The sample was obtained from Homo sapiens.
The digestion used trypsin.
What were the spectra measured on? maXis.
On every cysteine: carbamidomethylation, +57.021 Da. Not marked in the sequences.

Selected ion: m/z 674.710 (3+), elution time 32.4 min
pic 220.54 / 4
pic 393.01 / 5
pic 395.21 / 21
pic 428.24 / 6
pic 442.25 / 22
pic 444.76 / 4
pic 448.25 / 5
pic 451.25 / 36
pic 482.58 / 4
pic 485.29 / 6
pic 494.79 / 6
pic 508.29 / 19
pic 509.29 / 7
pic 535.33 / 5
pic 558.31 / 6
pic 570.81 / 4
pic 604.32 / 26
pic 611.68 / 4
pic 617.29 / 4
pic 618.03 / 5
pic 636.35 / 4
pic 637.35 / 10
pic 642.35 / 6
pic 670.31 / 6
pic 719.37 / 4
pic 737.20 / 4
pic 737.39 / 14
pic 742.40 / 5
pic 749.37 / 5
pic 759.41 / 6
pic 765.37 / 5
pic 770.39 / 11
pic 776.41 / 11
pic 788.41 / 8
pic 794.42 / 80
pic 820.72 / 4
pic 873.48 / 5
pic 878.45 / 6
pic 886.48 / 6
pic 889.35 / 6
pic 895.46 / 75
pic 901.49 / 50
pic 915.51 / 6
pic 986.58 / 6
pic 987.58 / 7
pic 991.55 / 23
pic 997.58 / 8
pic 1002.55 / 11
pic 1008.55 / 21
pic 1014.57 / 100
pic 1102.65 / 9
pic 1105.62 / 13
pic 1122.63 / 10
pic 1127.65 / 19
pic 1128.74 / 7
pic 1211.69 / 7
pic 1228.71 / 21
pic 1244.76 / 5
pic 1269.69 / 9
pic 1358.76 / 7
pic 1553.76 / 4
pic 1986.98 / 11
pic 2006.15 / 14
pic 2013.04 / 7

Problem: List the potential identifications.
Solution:
1. GPHALGAPSLLLTGTQLYGR	99%

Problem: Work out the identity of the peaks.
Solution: 395.21: y3, 508.29: y4, 636.35: y5, 737.39: y6, 794.42: y7, 895.46: y8, 1008.55: y9, 604.32: b7, 788.41: b9, 901.49: b10, 451.25: b10++, 1014.57: b11, 1127.65: b12, 1228.71: b13, 776.41: y7-H2O, 770.39: b9-H2O, 442.25: b10-H2O++, 915.51: b19-H2O++, 986.58: a11

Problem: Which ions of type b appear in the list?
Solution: b7, b9, b10, b11, b12 and b13.

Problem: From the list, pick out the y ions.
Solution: y3, y4, y5, y6, y7, y8 and y9.

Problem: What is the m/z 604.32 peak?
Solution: Peak at m/z 604.32, assigned b7: the first 7 residues (GPHALGA), charge 1+.

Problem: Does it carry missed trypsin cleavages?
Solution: None.